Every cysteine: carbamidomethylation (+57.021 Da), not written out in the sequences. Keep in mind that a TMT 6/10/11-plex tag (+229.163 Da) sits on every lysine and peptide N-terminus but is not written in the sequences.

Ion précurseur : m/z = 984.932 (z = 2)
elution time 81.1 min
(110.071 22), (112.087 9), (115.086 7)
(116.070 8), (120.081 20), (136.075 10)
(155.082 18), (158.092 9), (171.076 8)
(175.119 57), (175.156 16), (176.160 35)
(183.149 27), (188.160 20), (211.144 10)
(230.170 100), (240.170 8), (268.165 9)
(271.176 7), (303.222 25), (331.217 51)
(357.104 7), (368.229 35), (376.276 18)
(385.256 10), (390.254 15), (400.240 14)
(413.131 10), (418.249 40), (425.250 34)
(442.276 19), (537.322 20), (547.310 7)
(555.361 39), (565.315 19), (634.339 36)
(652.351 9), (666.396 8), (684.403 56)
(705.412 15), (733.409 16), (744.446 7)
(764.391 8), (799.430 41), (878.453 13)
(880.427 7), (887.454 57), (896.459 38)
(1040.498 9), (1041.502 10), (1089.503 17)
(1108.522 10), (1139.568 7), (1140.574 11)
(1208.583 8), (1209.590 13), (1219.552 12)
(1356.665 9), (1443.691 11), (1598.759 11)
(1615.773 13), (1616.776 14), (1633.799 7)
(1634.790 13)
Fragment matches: 175.119 -> y1, 385.256 -> y3, 442.276 -> y4, 555.361 -> y5, 684.403 -> y6, 799.430 -> y7, 331.217 -> b1, 418.249 -> b2, 565.315 -> b3, 158.092 -> y1-17, 271.176 -> y2-17, 368.229 -> y3-17, 425.250 -> y4-17, 666.396 -> y6-18, 1040.498 -> y10-98, 1139.568 -> y11-98, 400.240 -> b2-18, 547.310 -> b3-18, 634.339 -> b4-98, 733.409 -> b5-98, 303.222 -> a1, 390.254 -> a2, 537.322 -> a3, 155.082 -> int(GP), 183.149 -> int(PI-28), 211.144 -> int(PI), 268.165 -> int(LGP), 112.087 -> R-17 immonium, 120.081 -> F immonium, 230.170 -> intact tag, 1041.502 -> y10-98+i
First choice: TSFS[+79.9663]VGS[+79.9663]DDELGPIR, probability 99%
PTMs: phosphorylation on S4 and phosphorylation on S7
Chemical formula: C75[13C]4H128N19[15N]O34P2
Calculated mass: 1967.8482 Da
Matched intensity: 62%
From protein: Rho GTPase-activating protein 35 (ARHGAP35, Q9NRY4)
Position in protein: 1173-1187
Taxon: Homo sapiens
Precursor neutral mass: 1967.849 Da
Order not fixed by the main ion series: S4-D8, P13-I14

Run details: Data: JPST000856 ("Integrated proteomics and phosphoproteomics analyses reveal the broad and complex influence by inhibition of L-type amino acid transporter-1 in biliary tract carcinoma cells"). Origin (species): Homo sapiens. Sample details: strain: KKU-100; material: biliary tract cancer cells; extract: IMAC phosphopeptide enrichment. Digestion: trypsin. The mass spectrometer used for acquisition was Q Exactive.